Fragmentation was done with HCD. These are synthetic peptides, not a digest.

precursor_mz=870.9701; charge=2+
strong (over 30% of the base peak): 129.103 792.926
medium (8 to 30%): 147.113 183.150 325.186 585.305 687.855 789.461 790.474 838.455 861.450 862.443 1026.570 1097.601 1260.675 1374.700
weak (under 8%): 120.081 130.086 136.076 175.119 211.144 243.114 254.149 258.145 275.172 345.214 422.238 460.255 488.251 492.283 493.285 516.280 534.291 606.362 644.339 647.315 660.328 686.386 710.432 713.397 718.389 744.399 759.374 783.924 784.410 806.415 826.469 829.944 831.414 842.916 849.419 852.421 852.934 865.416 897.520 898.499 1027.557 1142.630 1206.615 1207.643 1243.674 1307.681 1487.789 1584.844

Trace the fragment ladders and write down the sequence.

Since the precursor at m/z 870.9701 has charge 2+, its neutral mass is 1739.926 Da.

y ions, from the C-terminus, starting at water plus a proton (19.018):
y1 147.113: +128.095 = K
y2 275.172: +128.059 = Q
y3 422.238: +147.066 = F
y4 585.305: +163.067 = Y
y5 713.397: +128.092 = K
y7 897.520: +184.123 = a gap (could be A + L/I, in either order)
y8 1026.570: +129.050 = E
y9 1097.601: +71.031 = A
y10 1260.675: +163.074 = Y
y11 1374.700: +114.025 = N
y12 1487.789: +113.089 = L/I
y13 1584.844: +97.055 = P
Delta mass, final y ion to intact peptide (MH+): 156.09 = a gap (could be R, or G + V, in either order)

b ladder as read from the N-terminus, with a proton (1.007) as the base:
b 254.149: +253.142 = a gap (could be P + R, in either order)
b 644.339: +390.190 = a gap, not read here

Putting the steps together: [gap 156.09]PLNYAE[gap 184.123]KYFQK. This is not a full sequence. L is written for L/I.

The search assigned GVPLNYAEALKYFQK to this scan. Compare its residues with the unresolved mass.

156.09: GV, 156.090 by calculation
184.123: AL, 184.121 by calculation
The peptide's calculated mass is 1739.925 Da.

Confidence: 99%
Fragment matches: 120.081 [immonium F], 129.103 [a2], 130.086 [y1-NH3], 136.076 [immonium Y], 147.113 [y1], 183.150 [internal PL-CO], 211.144 [internal PL], 254.149 [b3], 258.145 [y2-NH3], 275.172 [y2], 325.186 [internal PLN], 422.238 [y3], 488.251 [internal PLNY], 585.305 [y4], 644.339 [b6], 687.855 [y11++], 713.397 [y5], 744.399 [y12++], 783.924 [y13-H2O++], 784.410 [y13-NH3++], 792.926 [y13++], 897.520 [y7], 1026.570 [y8], 1097.601 [y9], 1260.675 [y10], 1374.700 [y11], 1487.789 [y12], 1584.844 [y13]